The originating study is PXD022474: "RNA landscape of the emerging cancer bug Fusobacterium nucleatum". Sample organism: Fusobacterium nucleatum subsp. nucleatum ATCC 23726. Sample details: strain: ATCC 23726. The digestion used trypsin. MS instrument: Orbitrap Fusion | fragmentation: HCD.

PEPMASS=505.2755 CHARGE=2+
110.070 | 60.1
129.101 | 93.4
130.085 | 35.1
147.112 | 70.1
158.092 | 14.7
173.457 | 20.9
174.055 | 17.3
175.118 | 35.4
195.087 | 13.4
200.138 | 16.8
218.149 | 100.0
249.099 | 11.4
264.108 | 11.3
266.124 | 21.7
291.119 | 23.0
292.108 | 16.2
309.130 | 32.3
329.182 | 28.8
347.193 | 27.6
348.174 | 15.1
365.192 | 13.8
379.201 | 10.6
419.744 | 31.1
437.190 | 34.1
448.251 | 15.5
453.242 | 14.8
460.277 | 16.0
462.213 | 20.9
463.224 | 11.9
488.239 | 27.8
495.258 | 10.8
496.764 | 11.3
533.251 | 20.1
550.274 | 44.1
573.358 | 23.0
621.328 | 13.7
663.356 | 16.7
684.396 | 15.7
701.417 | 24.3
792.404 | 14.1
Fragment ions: 147.112 is y1 +K; 218.149 is y2 +A; 347.193 is y3 +E; 460.277 is y4 +I; 573.358 is y5 +L; 701.417 is y6 +Q; 419.744 is y7^2 +H; 448.251 is y8^2 +G; 309.130 is b3 +NGH; 437.190 is b4 +Q; 550.274 is b5 +L; 663.356 is b6 +I; 792.404 is b7 +E; 129.101 is y1-18; 130.085 is y1-17; 200.138 is y2-18; 329.182 is y3-18; 684.396 is y6-17; 291.119 is b3-18; 292.108 is b3-17; 533.251 is b5-17; 496.764 is parent-17^2; 195.087 is internal GH; 266.124 is internal HQ; 110.070 is immonium H
Call: NGHQLIEAK
ID confidence: very strong
Modifications: none
Formula: C43H72N14O14
Precursor mass error: +1.2 ppm
Cleavages seen: 8 of 8
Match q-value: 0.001
From protein: Metallo-beta-lactamase domain protein (HMPREF0397_1186, D5RDA1)
Location: 120-128
Protein's organism: Fusobacterium nucleatum
Cleavage: one end was not made by the enzyme
Residues whose order the peaks leave open: none